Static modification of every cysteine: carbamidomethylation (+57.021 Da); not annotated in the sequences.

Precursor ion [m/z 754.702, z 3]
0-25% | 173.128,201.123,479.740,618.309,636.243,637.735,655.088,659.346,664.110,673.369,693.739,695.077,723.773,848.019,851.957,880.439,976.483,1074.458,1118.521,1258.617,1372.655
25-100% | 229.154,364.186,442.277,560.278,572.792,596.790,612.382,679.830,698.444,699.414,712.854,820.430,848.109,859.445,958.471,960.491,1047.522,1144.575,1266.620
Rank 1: no confident match
Observed mass: 2261.084 Da

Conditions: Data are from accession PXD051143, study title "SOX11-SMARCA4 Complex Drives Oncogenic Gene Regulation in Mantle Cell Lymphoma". This sample is of Homo sapiens origin. The digestion used trypsin. Precursors were fragmented using HCD; instrument: Orbitrap Fusion Lumos.